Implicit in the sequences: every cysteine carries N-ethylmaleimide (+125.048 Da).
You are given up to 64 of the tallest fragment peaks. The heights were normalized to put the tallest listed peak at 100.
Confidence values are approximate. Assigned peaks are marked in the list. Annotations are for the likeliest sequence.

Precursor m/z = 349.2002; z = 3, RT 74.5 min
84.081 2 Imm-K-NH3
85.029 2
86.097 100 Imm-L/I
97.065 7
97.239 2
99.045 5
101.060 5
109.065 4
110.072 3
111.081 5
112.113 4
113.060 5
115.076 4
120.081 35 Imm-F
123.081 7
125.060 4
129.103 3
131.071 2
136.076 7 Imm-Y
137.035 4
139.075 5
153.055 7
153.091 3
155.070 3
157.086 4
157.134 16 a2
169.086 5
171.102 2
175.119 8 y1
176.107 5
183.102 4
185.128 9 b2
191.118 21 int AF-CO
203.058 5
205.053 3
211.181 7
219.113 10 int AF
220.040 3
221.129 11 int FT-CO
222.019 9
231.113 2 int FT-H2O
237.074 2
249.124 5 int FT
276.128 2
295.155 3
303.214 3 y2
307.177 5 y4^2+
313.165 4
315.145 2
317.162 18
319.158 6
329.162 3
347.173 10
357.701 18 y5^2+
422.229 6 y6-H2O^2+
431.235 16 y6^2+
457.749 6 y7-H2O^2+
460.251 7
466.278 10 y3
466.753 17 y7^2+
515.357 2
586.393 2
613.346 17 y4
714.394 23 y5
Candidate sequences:
* LAFTFYKR	confident
Formula: C52H76N12O11
Calculated monoisotopic mass: 1044.5757 Da
Precursor mass error: +3.0 ppm
Intensity explained: 65%
Bond coverage: 7 of 7
Protein: LD35087p (Acbp8, Q9VWD5)
Organism: Drosophila melanogaster

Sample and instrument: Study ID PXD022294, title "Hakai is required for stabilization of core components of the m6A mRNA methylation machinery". Species sampled: Drosophila melanogaster. Sample details: strain: S2R+; material: cells; silac mix: Hakai knockdown (heavy) vs lacZ control knockdown (light), forward. The protein sample was treated with trypsin for digestion. Data were collected with HCD fragmentation on Q Exactive Plus.